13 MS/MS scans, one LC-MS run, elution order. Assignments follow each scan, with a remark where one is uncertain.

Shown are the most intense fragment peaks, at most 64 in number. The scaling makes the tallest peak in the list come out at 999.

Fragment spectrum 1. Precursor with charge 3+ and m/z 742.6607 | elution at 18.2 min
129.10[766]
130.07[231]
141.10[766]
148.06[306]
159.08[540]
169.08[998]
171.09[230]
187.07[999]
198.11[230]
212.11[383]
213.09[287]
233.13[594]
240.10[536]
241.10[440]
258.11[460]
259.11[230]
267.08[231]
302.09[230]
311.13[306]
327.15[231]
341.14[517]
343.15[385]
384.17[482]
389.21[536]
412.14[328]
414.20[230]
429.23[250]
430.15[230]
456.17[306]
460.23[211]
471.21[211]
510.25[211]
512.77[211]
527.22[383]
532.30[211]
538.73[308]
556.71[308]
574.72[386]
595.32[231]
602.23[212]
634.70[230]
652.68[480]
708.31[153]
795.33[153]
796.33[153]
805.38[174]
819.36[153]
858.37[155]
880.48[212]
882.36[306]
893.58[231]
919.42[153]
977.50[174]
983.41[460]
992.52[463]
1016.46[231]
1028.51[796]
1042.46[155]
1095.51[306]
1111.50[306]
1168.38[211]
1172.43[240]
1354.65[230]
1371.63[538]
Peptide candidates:
1. EGAAPAGDADPYKTSSKSESEE 90%
Error: -0.2 ppm | Bond coverage: 9 of 21 | Observed mass: 2224.960 Da
Matched peaks: 187.07 b2 | 159.08 a2 | 1371.63 y12 | 389.21 int(PYK) | 341.14 int(PAGD) | 258.11 b3 | 983.41 y9 | 148.06 y1 | 311.13 b4-H2O | 882.36 y8 | 1111.50 y10 | 302.09 int(DAD) | 708.31 y6 | 795.33 y7 | 796.33 y7 isotope

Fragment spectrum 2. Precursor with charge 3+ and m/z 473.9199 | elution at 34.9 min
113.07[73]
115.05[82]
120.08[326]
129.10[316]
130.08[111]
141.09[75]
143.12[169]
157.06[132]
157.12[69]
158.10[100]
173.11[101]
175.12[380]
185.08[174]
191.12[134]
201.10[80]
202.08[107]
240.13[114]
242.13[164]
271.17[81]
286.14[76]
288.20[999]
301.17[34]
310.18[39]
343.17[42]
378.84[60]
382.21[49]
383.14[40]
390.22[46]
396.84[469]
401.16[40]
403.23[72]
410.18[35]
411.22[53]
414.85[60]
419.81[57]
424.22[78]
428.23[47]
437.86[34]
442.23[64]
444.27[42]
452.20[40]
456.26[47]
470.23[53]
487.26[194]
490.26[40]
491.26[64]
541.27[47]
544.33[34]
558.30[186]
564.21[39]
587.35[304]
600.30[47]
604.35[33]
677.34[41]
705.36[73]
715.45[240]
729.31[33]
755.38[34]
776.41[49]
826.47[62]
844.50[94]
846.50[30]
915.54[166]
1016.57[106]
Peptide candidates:
1. SNTTTAEKLADLR 99%
Error: +0.9 ppm | Bond coverage: 9 of 12 | Observed mass: 1418.738 Da
Matched peaks: 288.20 y2 | 175.12 y1 | 587.35 y5 | 715.45 y6 | 915.54 y8 | 202.08 b2 | 1016.57 y9 | 844.50 y7 | 271.17 y2-NH3 | 403.23 y3 | 826.47 y7-H2O | 456.26 y4-H2O

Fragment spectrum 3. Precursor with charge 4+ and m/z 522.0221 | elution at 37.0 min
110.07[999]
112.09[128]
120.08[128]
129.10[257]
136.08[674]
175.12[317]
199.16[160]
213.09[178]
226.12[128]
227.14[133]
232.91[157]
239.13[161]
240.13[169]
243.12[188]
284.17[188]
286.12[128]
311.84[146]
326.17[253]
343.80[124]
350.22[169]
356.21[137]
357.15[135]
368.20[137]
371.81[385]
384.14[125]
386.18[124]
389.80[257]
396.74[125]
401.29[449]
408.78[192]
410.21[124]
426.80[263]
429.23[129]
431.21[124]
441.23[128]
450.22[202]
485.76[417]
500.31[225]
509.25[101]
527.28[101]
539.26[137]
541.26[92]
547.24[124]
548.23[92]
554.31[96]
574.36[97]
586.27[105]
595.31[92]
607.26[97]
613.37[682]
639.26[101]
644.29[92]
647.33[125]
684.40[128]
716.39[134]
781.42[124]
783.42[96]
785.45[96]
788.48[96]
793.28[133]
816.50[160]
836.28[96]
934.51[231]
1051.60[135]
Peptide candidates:
1. VIHTFHTEGAGGGHAPDLIR 90%
Error: +2.0 ppm | Bond coverage: 6 of 19 | Observed mass: 2084.059 Da
Matched peaks: 110.07 imm. H | 613.37 y5 | 401.29 y3 | 175.12 y1 | 350.22 b3 | 368.20 b6 2+ | 112.09 imm. R-NH3 | 120.08 imm. F | 684.40 y6 | 386.18 int(HTF)

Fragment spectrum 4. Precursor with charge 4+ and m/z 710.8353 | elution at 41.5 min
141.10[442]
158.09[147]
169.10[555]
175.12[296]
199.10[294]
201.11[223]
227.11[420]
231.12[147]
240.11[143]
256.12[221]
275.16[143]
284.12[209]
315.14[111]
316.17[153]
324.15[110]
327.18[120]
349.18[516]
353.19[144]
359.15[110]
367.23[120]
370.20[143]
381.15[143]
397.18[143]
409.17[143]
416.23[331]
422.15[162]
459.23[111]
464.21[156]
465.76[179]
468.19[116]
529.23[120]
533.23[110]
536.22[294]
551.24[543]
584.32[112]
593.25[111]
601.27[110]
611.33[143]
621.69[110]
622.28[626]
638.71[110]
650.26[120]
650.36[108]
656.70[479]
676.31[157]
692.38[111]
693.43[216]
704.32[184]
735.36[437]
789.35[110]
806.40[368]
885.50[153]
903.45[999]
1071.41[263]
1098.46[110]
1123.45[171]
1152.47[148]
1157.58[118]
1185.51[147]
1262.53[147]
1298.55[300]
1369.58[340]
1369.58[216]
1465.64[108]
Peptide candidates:
1. AEAHTGHHDDINAPELGTAPALASDSSR 90%
Error: -0.0 ppm | Bond coverage: 12 of 27 | Observed mass: 2839.312 Da
Matched peaks: 903.45 y9 | 622.28 y6 | 551.24 y5 | 349.18 y3 | 735.36 y7 | 806.40 y8 | 1298.55 b12 | 175.12 y1 | 536.22 b10 2+ | 1071.41 b10 | 1369.58 b13 | 704.32 b7 | 464.21 y4 | 158.09 y1-NH3 | 533.23 y5-H2O | 789.35 b15-H2O 2+

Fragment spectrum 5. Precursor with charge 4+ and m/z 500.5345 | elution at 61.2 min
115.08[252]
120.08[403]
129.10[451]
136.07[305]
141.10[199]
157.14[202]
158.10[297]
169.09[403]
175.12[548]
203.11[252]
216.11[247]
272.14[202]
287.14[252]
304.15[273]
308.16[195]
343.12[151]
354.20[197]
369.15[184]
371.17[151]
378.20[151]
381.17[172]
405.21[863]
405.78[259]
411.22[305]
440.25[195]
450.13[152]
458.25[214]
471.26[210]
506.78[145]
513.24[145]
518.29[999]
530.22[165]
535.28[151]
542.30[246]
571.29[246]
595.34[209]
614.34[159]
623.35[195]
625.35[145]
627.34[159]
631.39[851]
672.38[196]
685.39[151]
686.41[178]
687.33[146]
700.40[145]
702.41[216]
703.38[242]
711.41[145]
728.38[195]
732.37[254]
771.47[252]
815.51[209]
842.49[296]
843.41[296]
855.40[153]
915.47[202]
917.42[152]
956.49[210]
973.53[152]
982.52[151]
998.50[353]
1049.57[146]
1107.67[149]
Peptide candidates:
1. AKKVDTSNATPALALLTER 90%
Error: -1.0 ppm | Bond coverage: 7 of 18 | Observed mass: 1998.109 Da
Matched peaks: 518.29 y4 | 405.21 y3 | 631.39 y5 | 175.12 y1 | 203.11 y3 2+ | 287.14 y2-NH3 | 702.41 y6 | 458.25 b9 2+ | 815.51 y7 | 614.34 y5-NH3 | 685.39 y6-NH3

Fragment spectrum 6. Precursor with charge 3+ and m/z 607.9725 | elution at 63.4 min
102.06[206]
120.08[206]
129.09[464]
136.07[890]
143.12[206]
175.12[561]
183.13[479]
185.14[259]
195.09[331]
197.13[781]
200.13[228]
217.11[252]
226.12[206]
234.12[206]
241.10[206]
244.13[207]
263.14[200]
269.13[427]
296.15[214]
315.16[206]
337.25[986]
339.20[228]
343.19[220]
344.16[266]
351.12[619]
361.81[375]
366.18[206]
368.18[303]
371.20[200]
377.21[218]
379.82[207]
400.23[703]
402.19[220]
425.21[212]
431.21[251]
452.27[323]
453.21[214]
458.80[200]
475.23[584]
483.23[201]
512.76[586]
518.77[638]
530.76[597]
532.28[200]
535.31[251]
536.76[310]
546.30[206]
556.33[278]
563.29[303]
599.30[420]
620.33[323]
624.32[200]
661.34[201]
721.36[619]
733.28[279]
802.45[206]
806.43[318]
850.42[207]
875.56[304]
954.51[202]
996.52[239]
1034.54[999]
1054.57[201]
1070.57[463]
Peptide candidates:
1. LGVPVYDVEETGYPQR 90%
Error: +0.7 ppm | Bond coverage: 5 of 15 | Observed mass: 1820.896 Da
Matched peaks: 136.07 imm. Y | 400.23 y3 | 721.36 y6 | 530.76 y9-H2O 2+ | 175.12 y1 | 563.29 y4 | 850.42 y7 | 102.06 imm. E | 143.12 a2 | 954.51 b9-H2O

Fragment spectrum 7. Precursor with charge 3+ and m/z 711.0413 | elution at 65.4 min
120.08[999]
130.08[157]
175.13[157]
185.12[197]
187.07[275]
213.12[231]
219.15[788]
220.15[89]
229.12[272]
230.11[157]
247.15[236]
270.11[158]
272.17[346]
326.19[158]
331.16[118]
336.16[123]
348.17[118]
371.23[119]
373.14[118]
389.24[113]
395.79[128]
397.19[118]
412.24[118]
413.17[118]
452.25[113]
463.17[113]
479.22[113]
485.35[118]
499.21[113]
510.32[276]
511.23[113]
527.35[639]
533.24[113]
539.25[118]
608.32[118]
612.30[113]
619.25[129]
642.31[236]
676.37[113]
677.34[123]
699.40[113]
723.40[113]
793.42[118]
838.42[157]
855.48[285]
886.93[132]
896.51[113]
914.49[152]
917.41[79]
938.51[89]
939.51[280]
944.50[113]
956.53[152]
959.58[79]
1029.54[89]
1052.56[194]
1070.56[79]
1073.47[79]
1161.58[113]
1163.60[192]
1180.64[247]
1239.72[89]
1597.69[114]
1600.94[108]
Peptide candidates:
1. FVIDAGETTQITNVDVRPR 90%
Error: -2.3 ppm | Bond coverage: 6 of 18 | Observed mass: 2130.102 Da
Matched peaks: 120.08 imm. F | 219.15 a2 | 272.17 y2 | 855.48 y7 | 939.51 y8-NH3 | 510.32 y4-NH3 | 1180.64 y10-NH3 | 247.15 b2 | 956.53 y8 | 371.23 y6 2+ | 331.16 int(TTQ) | 793.42 y14 2+ | 938.51 y8-H2O

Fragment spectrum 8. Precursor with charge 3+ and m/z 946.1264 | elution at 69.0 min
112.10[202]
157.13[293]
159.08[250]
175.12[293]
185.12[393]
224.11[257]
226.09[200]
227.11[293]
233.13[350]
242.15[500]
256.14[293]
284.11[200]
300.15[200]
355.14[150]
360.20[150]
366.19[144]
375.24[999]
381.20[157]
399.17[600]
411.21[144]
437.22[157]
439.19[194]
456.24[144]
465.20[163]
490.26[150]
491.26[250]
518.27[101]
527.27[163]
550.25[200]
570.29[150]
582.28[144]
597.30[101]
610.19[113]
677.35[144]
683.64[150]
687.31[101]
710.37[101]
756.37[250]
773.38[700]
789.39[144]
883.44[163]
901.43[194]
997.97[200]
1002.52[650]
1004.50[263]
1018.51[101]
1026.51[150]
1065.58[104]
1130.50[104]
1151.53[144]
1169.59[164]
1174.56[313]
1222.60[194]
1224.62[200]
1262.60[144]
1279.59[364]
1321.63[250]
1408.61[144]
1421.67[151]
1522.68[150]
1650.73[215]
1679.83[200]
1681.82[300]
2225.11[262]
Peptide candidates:
1. LAGANGEATGASRPYVFGDTQPWDVTR 90%
Error: -0.1 ppm | Bond coverage: 10 of 26 | Observed mass: 2835.357 Da
Matched peaks: 375.24 y3 | 1002.52 y8 | 399.17 int(PWD) | 242.15 b3 | 1174.56 y10 | 157.13 a2 | 175.12 y1 | 756.37 y6-NH3 | 1321.63 y11 | 997.97 y17 2+ | 883.44 y7-H2O | 360.20 int(PYV) | 490.26 y4 | 1026.51 y18 2+ | 1262.60 y23 2+

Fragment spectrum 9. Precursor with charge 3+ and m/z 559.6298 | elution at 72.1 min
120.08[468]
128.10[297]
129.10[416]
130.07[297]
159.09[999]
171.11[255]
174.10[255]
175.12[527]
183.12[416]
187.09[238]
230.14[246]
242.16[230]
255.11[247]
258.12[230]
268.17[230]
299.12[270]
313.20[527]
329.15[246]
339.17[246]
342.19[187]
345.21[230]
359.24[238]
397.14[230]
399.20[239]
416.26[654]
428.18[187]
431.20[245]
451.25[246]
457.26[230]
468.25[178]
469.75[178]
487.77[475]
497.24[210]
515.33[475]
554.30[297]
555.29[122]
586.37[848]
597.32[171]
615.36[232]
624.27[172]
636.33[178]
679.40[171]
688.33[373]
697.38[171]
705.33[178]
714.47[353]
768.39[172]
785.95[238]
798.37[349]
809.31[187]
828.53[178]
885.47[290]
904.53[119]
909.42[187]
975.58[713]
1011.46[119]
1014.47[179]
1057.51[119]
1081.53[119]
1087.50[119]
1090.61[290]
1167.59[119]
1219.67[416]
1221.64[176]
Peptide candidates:
1. VTAWEDFNKAVGLAR 99%
Error: -0.4 ppm | Bond coverage: 8 of 14 | Observed mass: 1675.868 Da
Matched peaks: 159.09 imm. W | 586.37 y6 | 975.58 y9 | 416.26 y4 | 175.12 y1 | 515.33 y5 | 120.08 imm. F | 714.47 y7 | 1090.61 y10 | 359.24 y3

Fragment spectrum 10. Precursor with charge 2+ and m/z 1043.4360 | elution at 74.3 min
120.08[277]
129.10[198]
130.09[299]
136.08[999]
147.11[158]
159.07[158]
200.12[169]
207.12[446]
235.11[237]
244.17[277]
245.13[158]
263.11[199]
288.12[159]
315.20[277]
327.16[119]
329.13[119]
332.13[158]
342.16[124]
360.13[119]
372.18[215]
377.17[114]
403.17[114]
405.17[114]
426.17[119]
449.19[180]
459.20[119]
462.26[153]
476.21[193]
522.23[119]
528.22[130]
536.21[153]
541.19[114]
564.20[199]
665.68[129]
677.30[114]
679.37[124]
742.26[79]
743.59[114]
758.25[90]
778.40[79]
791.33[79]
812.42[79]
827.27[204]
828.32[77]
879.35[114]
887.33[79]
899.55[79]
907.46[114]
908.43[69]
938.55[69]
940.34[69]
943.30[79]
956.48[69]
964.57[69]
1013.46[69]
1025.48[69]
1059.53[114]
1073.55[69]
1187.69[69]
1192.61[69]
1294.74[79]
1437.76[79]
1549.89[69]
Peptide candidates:
1. YATGEYFDDFDANDFAPK 60%
Observed mass: 2084.857 Da
Matched peaks: 136.08 imm. Y | 207.12 a2 | 130.09 y1-NH3 | 120.08 imm. F | 244.17 y2 | 315.20 y3 | 235.11 b2 | 288.12 int(TGE) | 426.17 int(YFD) | 522.23 b5 | 541.19 int(YFDD)

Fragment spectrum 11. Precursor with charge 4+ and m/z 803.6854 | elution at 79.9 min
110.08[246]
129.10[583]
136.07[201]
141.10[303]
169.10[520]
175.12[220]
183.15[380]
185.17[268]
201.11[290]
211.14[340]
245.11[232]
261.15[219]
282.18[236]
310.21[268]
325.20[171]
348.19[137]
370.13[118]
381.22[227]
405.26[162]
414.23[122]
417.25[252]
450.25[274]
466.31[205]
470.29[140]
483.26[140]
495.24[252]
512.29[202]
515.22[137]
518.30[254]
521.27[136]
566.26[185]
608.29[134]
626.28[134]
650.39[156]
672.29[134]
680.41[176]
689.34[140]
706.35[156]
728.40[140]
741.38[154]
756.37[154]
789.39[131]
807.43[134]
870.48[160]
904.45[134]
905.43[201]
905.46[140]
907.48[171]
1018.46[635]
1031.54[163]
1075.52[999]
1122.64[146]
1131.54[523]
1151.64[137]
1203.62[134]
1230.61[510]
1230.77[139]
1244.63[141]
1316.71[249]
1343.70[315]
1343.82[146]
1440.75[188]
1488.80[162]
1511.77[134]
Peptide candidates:
1. APLVLLDRENQFDIVATLKGGGPTGQAGAFR 90%
Error: -0.8 ppm | Bond coverage: 11 of 30 | Observed mass: 3210.712 Da
Matched peaks: 1075.52 y12 | 169.10 b2 | 141.10 a2 | 450.25 y4 | 310.21 int(PLV) | 1316.71 y14 | 282.18 b3 | 175.12 y1 | 1488.80 y16 | 706.35 y7 | 689.34 y7-NH3 | 905.46 y9 isotope | 1203.62 y13 | 904.45 y9 | 1511.77 b13 | 789.39 y8-H2O

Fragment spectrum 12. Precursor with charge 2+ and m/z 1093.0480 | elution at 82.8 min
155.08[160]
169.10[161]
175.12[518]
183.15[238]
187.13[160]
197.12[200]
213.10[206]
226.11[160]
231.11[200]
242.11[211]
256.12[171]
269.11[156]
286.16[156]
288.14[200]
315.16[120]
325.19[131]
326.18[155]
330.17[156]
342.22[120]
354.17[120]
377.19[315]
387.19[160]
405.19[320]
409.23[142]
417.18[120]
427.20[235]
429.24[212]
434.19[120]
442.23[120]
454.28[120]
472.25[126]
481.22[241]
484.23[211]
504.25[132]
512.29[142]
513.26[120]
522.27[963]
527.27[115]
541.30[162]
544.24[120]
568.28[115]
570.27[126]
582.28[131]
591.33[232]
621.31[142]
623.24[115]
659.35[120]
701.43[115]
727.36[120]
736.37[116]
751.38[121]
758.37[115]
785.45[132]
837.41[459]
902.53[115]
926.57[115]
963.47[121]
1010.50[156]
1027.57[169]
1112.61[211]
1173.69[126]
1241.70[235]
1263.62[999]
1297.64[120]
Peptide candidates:
1. FTGLPGSYVPLTDTVDAFER 90%
Error: +3.5 ppm | Bond coverage: 5 of 19 | Observed mass: 2184.081 Da
Matched peaks: 1263.62 y11 | 522.27 y4 | 175.12 y1 | 837.41 y7 | 231.11 b2-H2O | 288.14 b3-H2O | 1010.50 y19-H2O 2+ | 504.25 y4-H2O | 325.19 int(GLPG) | 736.37 y6

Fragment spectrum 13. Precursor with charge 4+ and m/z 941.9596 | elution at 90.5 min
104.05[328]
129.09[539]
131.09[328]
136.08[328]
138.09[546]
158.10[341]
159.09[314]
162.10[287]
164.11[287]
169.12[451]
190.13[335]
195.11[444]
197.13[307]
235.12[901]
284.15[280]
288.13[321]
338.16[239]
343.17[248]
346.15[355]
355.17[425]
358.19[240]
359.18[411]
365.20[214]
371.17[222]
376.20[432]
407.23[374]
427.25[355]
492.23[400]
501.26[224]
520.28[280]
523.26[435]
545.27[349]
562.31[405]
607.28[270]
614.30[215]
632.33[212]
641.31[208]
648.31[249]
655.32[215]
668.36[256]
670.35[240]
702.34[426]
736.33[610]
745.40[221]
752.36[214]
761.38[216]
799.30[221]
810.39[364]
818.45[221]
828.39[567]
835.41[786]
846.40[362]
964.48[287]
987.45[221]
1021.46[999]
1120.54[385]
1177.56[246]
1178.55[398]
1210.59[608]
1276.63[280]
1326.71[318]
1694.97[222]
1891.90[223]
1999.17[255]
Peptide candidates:
1. HPEQPVGTPVGEVKTDLEDMVVMVGVGEVSSWGSGR 90%
Error: -2.5 ppm | Bond coverage: 11 of 35 | Observed mass: 3763.809 Da
Matched peaks: 1021.46 y10 | 235.12 b2 | 835.41 y8 | 736.33 y7 | 1210.59 b12-H2O | 828.39 b8-H2O | 376.20 y4 | 492.23 b4 | 1178.55 b34 3+ | 1120.54 y11 | 846.40 b8 | 346.15 b3-H2O | 158.10 y1-NH3 | 104.05 imm. M | 159.09 imm. W | 1276.63 y13 | 1177.56 y12 | 358.19 y4-H2O | 655.32 b13-H2O 2+

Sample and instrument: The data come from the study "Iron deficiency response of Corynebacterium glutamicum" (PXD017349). The material is from Corynebacterium glutamicum ATCC 13032. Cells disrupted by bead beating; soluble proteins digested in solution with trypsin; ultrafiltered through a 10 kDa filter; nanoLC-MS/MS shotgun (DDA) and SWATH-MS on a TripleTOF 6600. Experimental condition: strain: ATCC 13032; genotype: wild type; material: cells; medium: glucose minimal medium; time: late exponential phase; treatment: regular iron; dose: 36 µM iron. The protease here was trypsin. The instrument used was TripleTOF 6600.